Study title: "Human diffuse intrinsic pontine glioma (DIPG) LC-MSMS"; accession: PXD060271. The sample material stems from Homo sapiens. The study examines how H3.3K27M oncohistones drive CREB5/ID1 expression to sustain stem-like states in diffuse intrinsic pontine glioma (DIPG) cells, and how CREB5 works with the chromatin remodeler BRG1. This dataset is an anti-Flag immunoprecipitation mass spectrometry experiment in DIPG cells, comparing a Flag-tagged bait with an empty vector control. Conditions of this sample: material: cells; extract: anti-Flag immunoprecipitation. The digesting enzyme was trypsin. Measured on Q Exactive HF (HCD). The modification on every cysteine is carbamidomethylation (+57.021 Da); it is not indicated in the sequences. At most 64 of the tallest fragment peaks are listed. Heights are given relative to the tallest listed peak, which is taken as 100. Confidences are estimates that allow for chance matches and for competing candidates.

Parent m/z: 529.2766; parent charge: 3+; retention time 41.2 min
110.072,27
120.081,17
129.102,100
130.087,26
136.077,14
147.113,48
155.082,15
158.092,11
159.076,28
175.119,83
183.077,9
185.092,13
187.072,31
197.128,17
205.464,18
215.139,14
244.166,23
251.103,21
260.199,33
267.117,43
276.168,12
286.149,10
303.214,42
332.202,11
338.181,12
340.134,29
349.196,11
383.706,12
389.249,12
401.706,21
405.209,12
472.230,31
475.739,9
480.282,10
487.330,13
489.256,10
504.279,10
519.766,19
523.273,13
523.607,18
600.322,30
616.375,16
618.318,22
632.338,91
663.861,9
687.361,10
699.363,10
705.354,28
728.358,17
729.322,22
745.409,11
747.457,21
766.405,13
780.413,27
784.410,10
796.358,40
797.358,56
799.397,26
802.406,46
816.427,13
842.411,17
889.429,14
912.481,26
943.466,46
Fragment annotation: 175.119 [y1 +R] | 405.209 [y3 +TE] | 504.279 [y4 +V] | 618.318 [y5 +N] | 705.354 [y6 +S] | 802.406 [y7 +P] | 401.706 [y7^2] | 889.429 [y8 +S] | 472.230 [b3 +RWE] | 600.322 [b4 +K] | 349.196 [b5^2 +P] | 784.410 [b6 +S] | 158.092 [y1-NH3] | 286.149 [y2-H2O] | 766.405 [b6-H2O] | 383.706 [b6-H2O^2] | 523.273 [precursor-H2O^3] | 523.607 [precursor-H2O^3+i]
Ranked matches:
#1 RWEKPSPSNVTER (prob. 0.99)
Mods: none | Molecular formula: C68H108N22O22 | Calculated mass: 1584.8009 Da | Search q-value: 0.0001 | Precursor neutral mass: 1584.808 Da | Order taken from the database: R1-E3, T11-E12